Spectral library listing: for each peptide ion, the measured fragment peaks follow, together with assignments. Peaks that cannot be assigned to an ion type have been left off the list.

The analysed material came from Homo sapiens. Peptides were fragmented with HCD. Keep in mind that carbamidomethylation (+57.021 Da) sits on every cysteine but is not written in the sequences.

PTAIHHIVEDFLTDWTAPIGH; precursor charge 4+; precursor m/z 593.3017
peak 110.072 I=11.24 immonium H
peak 120.081 I=11.44 immonium F
peak 145.097 I=3.83 internal-TA-CO
peak 156.077 I=25.83 y1
peak 159.092 I=60.06 immonium W
peak 171.113 I=4.69 a2
peak 173.092 I=3.22 internal-TA
peak 181.097 I=3.20 b2-H2O
peak 183.149 I=5.17 internal-PI-CO
peak 195.088 I=8.03 y2-H2O
peak 199.107 I=4.31 b2
peak 211.144 I=2.19 internal-PI
peak 212.121 I=12.32 y4²⁺
peak 213.098 I=46.92 y2
peak 217.082 I=6.72 internal-TD
peak 233.165 I=1.97 internal-FL-CO
peak 247.640 I=3.34 y5²⁺
peak 251.150 I=2.46 internal-IH
peak 252.134 I=3.80 b3-H2O
peak 261.161 I=2.39 internal-FL
peak 263.102 I=2.59 internal-DF
peak 268.165 I=3.93 internal-PIG
peak 270.147 I=4.00 b3
peak 274.120 I=5.18 internal-DW-CO
peak 286.175 I=3.69 internal-TAI
peak 288.134 I=2.23 internal-WT
peak 302.113 I=4.50 internal-DW
peak 326.182 I=8.56 y3
peak 329.177 I=6.69 b6²⁺
peak 339.202 I=2.64 internal-APIG
peak 344.146 I=2.90 internal-VED
peak 385.150 I=3.06 internal-TDW-H2O
peak 385.719 I=6.17 b7²⁺
peak 391.203 I=3.22 y7²⁺
peak 392.145 I=2.96 internal-EDF
peak 403.162 I=2.65 internal-TDW
peak 405.224 I=7.82 y4-H2O
peak 423.235 I=100.00 y4
peak 435.253 I=5.92 b8²⁺
peak 439.711 I=2.12 y8-H2O²⁺
peak 477.232 I=3.37 internal-DFLT
peak 494.272 I=58.89 y5
peak 499.775 I=4.87 b9²⁺
peak 520.288 I=8.26 b5
peak 548.283 I=4.37 b10-H2O²⁺
peak 557.288 I=54.59 b10²⁺
peak 577.308 I=2.99 y6-H2O
peak 595.320 I=42.77 y6
peak 621.817 I=4.85 b11-H2O²⁺
peak 630.822 I=49.63 b11²⁺
peak 657.346 I=9.99 b6
peak 678.358 I=2.79 b12-H2O²⁺
peak 687.363 I=17.48 b12²⁺
peak 728.883 I=6.75 b13-H2O²⁺
peak 737.887 I=5.95 b13²⁺
peak 763.387 I=3.45 y7-H2O
peak 770.430 I=10.58 b7
peak 781.399 I=11.54 y7
peak 786.396 I=8.40 b14-H2O²⁺
peak 795.402 I=18.69 b14²⁺
peak 869.499 I=8.76 b8
peak 878.415 I=3.24 y8-H2O
peak 896.425 I=5.32 y8
peak 979.462 I=2.36 y9-H2O
peak 997.474 I=2.33 y9
peak 998.537 I=4.62 b9
peak 1113.568 I=8.44 b10
peak 1260.636 I=5.19 b11
P(correct): 99%

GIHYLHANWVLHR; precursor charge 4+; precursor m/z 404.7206
peak 110.072 I=50.68 immonium H
peak 136.076 I=6.49 immonium Y
peak 143.118 I=52.78 a2
peak 156.593 I=7.04 y2²⁺
peak 158.092 I=7.01 y1-NH3
peak 159.092 I=42.82 immonium W
peak 171.113 I=3.75 b2
peak 175.119 I=50.05 y1
peak 186.088 I=3.23 internal-AN
peak 213.135 I=7.39 y3²⁺
peak 223.155 I=3.96 internal-IH-CO
peak 251.151 I=14.56 internal-IH
peak 273.136 I=9.66 internal-HY-CO
peak 290.162 I=8.51 b3-H2O
peak 294.167 I=6.52 y2-H2O
peak 295.150 I=6.96 y2-NH3
peak 301.130 I=11.18 internal-HY
peak 308.173 I=10.21 b3
peak 312.179 I=52.25 y2
peak 347.195 I=10.86 y5-NH3²⁺
peak 361.193 I=10.44 b6²⁺
peak 396.713 I=7.46 b7²⁺
peak 408.236 I=6.10 y3-NH3
peak 414.214 I=7.79 internal-IHY
peak 425.263 I=100.00 y3
peak 439.736 I=8.62 y7-NH3²⁺
peak 453.734 I=35.99 b8²⁺
peak 471.236 I=4.64 b4
peak 482.591 I=9.47 y11³⁺
peak 482.924 I=9.63 y11³⁺ M+1
peak 516.781 I=7.59 y8²⁺
peak 524.332 I=22.11 y4
peak 546.773 I=12.96 b9²⁺
peak 584.321 I=5.04 b5
peak 710.411 I=11.65 y5
peak 721.378 I=4.01 b6
peak 792.420 I=5.01 b7
peak 824.455 I=10.76 y6
peak 895.488 I=4.40 y7
peak 906.457 I=11.40 b8
P(correct): 99%